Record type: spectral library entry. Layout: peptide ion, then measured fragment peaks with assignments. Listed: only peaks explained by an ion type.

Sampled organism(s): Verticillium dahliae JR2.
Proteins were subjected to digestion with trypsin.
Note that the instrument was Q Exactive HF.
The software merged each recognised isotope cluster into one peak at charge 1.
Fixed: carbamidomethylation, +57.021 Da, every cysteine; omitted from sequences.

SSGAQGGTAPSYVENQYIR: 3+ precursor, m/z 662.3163
m/z 147.078 intensidad 40 "a2"
m/z 157.061 intensidad 38 "b2-H2O"
m/z 157.097 intensidad 140 "internal-PS-CO"
m/z 158.092 intensidad 41 "y1-NH3"
m/z 167.081 intensidad 48 "internal-PS-H2O"
m/z 175.119 intensidad 537 "y1"
m/z 185.093 intensidad 140 "internal-PS"
m/z 198.087 intensidad 172 "internal-SGA-H2O"
m/z 212.103 intensidad 46 "internal-GTA-H2O"
m/z 214.082 intensidad 158 "b3-H2O"
m/z 216.098 intensidad 62 "internal-SGA"
m/z 230.114 intensidad 56 "internal-GTA"
m/z 232.092 intensidad 64 "b3"
m/z 235.144 intensidad 80 "internal-YV-CO"
m/z 243.109 intensidad 48 "internal-NQ"
m/z 263.140 intensidad 45 "internal-YV"
m/z 285.117 intensidad 49 "b4-H2O"
m/z 288.203 intensidad 238 "y2"
m/z 303.130 intensidad 90 "b4"
m/z 348.158 intensidad 40 "internal-PSY"
m/z 431.190 intensidad 46 "b5"
m/z 451.268 intensidad 279 "y3"
m/z 579.321 intensidad 176 "y4"
m/z 634.815 intensidad 37 "y10^2"
m/z 676.343 intensidad 50 "y5-NH3"
m/z 693.367 intensidad 656 "y5"
m/z 699.304 intensidad 229 "b9-H2O"
m/z 717.318 intensidad 43 "b9"
m/z 804.401 intensidad 61 "y6-H2O"
m/z 805.387 intensidad 77 "y6-NH3"
m/z 822.410 intensidad 1000 "y6"
m/z 883.379 intensidad 102 "b11-H2O"
m/z 921.475 intensidad 474 "y7"
m/z 1084.536 intensidad 139 "y8"
m/z 1171.577 intensidad 121 "y9"
m/z 1268.610 intensidad 77 "y10"
Certainty: secure, 99%

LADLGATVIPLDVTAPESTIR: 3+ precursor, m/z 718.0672
m/z 157.134 intensidad 34 "a2"
m/z 175.119 intensidad 56 "y1"
m/z 183.113 intensidad 30 "internal-TV-H2O"
m/z 183.149 intensidad 105 "internal-IP-CO"
m/z 185.129 intensidad 43 "b2"
m/z 199.108 intensidad 27 "internal-PE-CO"
m/z 201.124 intensidad 47 "internal-TV"
m/z 211.144 intensidad 60 "internal-IP"
m/z 227.103 intensidad 26 "internal-PE"
m/z 286.139 intensidad 18 "internal-DLG"
m/z 298.140 intensidad 43 "internal-APE"
m/z 300.155 intensidad 170 "b3"
m/z 326.171 intensidad 403 "internal-PLD"
m/z 329.181 intensidad 26 "internal-GATV"
m/z 357.175 intensidad 30 "internal-ADLG"
m/z 385.247 intensidad 38 "a4"
m/z 413.243 intensidad 20 "b4"
m/z 425.241 intensidad 73 "internal-PLDV"
m/z 439.255 intensidad 25 "internal-IPLD"
m/z 442.266 intensidad 41 "a5"
m/z 470.261 intensidad 22 "b5"
m/z 476.283 intensidad 142 "y4"
m/z 526.287 intensidad 33 "internal-PLDVT"
m/z 541.298 intensidad 42 "b6"
m/z 597.328 intensidad 23 "internal-PLDVTA"
m/z 605.324 intensidad 72 "y5"
m/z 624.336 intensidad 56 "b7-H2O"
m/z 642.349 intensidad 47 "b7"
m/z 685.356 intensidad 30 "y6-NH3"
m/z 702.378 intensidad 1000 "y6"
m/z 723.404 intensidad 149 "b8-H2O"
m/z 741.413 intensidad 126 "b8"
m/z 773.415 intensidad 231 "y7"
m/z 836.488 intensidad 83 "b9-H2O"
m/z 854.499 intensidad 106 "b9"
m/z 874.463 intensidad 361 "y8"
m/z 973.535 intensidad 80 "y9"
m/z 1088.557 intensidad 128 "y10"
m/z 1201.635 intensidad 29 "y11"
m/z 1280.679 intensidad 26 "y12-H2O"
m/z 1298.696 intensidad 151 "y12"
Certainty: secure, 99%

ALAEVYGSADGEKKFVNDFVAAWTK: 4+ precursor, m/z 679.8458
m/z 201.087 intensidad 1000 "internal-AE"
m/z 201.121 intensidad 236 "internal-EV-CO"
m/z 221.092 intensidad 65 "internal-YG"
m/z 229.119 intensidad 91 "internal-EV"
m/z 230.150 intensidad 47 "y2-H2O"
m/z 235.144 intensidad 274 "internal-VY-CO"
m/z 248.161 intensidad 255 "y2"
m/z 256.166 intensidad 218 "b3"
m/z 263.137 intensidad 81 "internal-VY"
m/z 290.114 intensidad 60 "internal-YGS-H2O"
m/z 300.156 intensidad 455 "internal-AEV"
m/z 308.125 intensidad 69 "internal-YGS"
m/z 314.170 intensidad 97 "internal-LAE"
m/z 357.214 intensidad 49 "a4"
m/z 377.145 intensidad 50 "internal-NDF"
m/z 385.206 intensidad 119 "b4"
m/z 434.239 intensidad 305 "y3"
m/z 505.277 intensidad 217 "y4"
m/z 576.315 intensidad 428 "y5"
m/z 675.383 intensidad 218 "y6"
m/z 745.032 intensidad 62 "y20^3"
m/z 822.451 intensidad 153 "y7"
m/z 920.450 intensidad 45 "y8-NH3"
m/z 937.464 intensidad 98 "y8"
m/z 1051.523 intensidad 267 "y9"
m/z 1117.054 intensidad 142 "y20^2"
m/z 1150.584 intensidad 134 "y10"
m/z 1297.660 intensidad 109 "y11"
m/z 1425.736 intensidad 56 "y12"
m/z 1553.831 intensidad 43 "y13"
m/z 1739.919 intensidad 156 "y15"
m/z 1854.933 intensidad 107 "y16"
m/z 2013.001 intensidad 103 "y18"
m/z 2070.024 intensidad 701 "y19"
m/z 2233.083 intensidad 239 "y20"
m/z 2332.135 intensidad 83 "y21"
Certainty: secure, 99%

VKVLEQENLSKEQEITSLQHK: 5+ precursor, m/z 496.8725
m/z 228.171 intensidad 177 "b2"
m/z 266.160 intensidad 161 "y2-H2O"
m/z 284.171 intensidad 315 "y2"
m/z 327.239 intensidad 93 "b3"
m/z 341.255 intensidad 74 "internal-KVL"
m/z 342.205 intensidad 34 "internal-VLE"
m/z 371.191 intensidad 32 "internal-LEQ"
m/z 394.218 intensidad 94 "y3-H2O"
m/z 395.205 intensidad 107 "y3-NH3"
m/z 412.228 intensidad 117 "y3"
m/z 440.322 intensidad 106 "b4"
m/z 515.250 intensidad 97 "internal-KEQE"
m/z 525.314 intensidad 182 "y4"
m/z 569.367 intensidad 47 "b5"
m/z 612.348 intensidad 477 "y5"
m/z 695.379 intensidad 46 "y6-H2O"
m/z 713.395 intensidad 1000 "y6"
m/z 826.472 intensidad 123 "b7"
Certainty: secure, 99%

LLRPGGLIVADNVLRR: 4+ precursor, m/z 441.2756
m/z 143.118 intensidad 112 "internal-GL-CO"
m/z 157.108 intensidad 44 "y1-H2O"
m/z 158.092 intensidad 15 "y1-NH3"
m/z 171.113 intensidad 82 "internal-GL"
m/z 175.119 intensidad 448 "y1"
m/z 185.165 intensidad 133 "internal-IV-CO"
m/z 199.181 intensidad 157 "a2"
m/z 212.102 intensidad 19 "internal-PGG"
m/z 213.159 intensidad 73 "internal-IV"
m/z 227.174 intensidad 21 "b2"
m/z 270.193 intensidad 79 "internal-LR"
m/z 286.140 intensidad 25 "internal-VAD"
m/z 301.113 intensidad 28 "internal-ADN"
m/z 314.192 intensidad 27 "y2-NH3"
m/z 320.699 intensidad 22 "y5-NH3^2"
m/z 325.187 intensidad 22 "internal-PGGL"
m/z 354.230 intensidad 18 "b7^2"
m/z 383.276 intensidad 201 "b3"
m/z 400.181 intensidad 16 "internal-VADN"
m/z 427.278 intensidad 134 "y3-NH3"
m/z 444.304 intensidad 60 "y3"
m/z 463.263 intensidad 16 "y8-NH3^2"
m/z 512.642 intensidad 24 "y14^3"
m/z 526.345 intensidad 24 "y4-NH3"
m/z 566.377 intensidad 158 "a6"
m/z 594.373 intensidad 758 "b6"
m/z 640.390 intensidad 26 "y5-NH3"
m/z 657.416 intensidad 649 "y5"
m/z 679.462 intensidad 910 "a7"
m/z 690.410 intensidad 84 "y13^2"
m/z 707.457 intensidad 952 "b7"
m/z 755.412 intensidad 107 "y6-NH3"
m/z 772.441 intensidad 94 "y6"
m/z 792.545 intensidad 160 "a8"
m/z 820.540 intensidad 149 "b8"
m/z 826.451 intensidad 183 "y7-NH3"
m/z 843.479 intensidad 587 "y7"
m/z 925.518 intensidad 17 "y8-NH3"
m/z 942.549 intensidad 1000 "y8"
m/z 1055.635 intensidad 263 "y9"
m/z 1648.992 intensidad 189 "y15"
Certainty: secure, 99%

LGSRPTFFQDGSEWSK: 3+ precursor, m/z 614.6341
m/z 129.102 intensidad 1000 "y1-H2O"
m/z 130.086 intensidad 301 "y1-NH3"
m/z 143.118 intensidad 266 "a2"
m/z 147.113 intensidad 530 "y1"
m/z 159.092 intensidad 318 "imm. W"
m/z 171.113 intensidad 304 "b2"
m/z 234.144 intensidad 323 "y2"
m/z 247.143 intensidad 278 "b5-H2O^2"
m/z 420.226 intensidad 135 "y3"
m/z 594.338 intensidad 103 "b6-H2O"
m/z 612.342 intensidad 95 "b6"
m/z 693.319 intensidad 421 "y6"
m/z 731.418 intensidad 351 "a7"
m/z 759.419 intensidad 580 "b7"
m/z 808.349 intensidad 298 "y7"
m/z 906.478 intensidad 161 "b8"
m/z 919.371 intensidad 134 "y8-NH3"
Certainty: secure, 99%